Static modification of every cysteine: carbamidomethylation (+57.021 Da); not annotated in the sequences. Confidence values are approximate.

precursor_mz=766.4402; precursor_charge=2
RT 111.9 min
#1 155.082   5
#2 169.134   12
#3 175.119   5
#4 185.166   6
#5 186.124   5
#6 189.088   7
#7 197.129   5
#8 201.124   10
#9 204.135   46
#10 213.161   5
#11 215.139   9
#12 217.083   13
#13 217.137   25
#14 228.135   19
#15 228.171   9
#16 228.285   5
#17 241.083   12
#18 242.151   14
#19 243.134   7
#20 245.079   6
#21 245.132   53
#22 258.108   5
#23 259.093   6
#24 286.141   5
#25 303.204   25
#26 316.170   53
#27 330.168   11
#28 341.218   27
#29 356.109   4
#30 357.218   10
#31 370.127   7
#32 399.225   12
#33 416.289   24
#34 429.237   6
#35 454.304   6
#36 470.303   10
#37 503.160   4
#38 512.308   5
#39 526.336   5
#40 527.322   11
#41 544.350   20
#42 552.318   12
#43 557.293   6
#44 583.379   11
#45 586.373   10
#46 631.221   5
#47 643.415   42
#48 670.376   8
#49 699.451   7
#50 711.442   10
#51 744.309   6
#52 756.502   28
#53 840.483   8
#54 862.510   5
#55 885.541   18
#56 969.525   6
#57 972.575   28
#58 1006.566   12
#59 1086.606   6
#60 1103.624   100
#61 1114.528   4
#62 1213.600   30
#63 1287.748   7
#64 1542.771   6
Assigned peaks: 175.119 -> y1 +R, 586.373 -> y5, 699.451 -> y6 +I, 862.510 -> y7 +Y, 1006.566 -> y9 +GS, 1103.624 -> y10 +P, 552.318 -> y10^2+, 1287.748 -> y12 +AL, 245.132 -> b2 +LM, 316.170 -> b3 +A, 1086.606 -> y10-NH3, 217.137 -> a2
First choice: LMALPGSYIGQILR (confidence 99%)
Modified residues: none
Theoretical neutral mass: 1530.8592 Da
Explained intensity: 33%
Cleavages seen: 8 of 13
Protein match: Ociad protein isoform 1 (100101168, Q1HPZ1)
Protein positions: 115-128
Species: Bombyx mori
Precursor neutral mass: 1530.866 Da

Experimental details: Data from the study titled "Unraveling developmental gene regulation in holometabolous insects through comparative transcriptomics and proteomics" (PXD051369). The origin of the sample is Bombyx mori. Protease used: trypsin. Spectra were acquired by HCD fragmentation; the instrument was Orbitrap Exploris 480.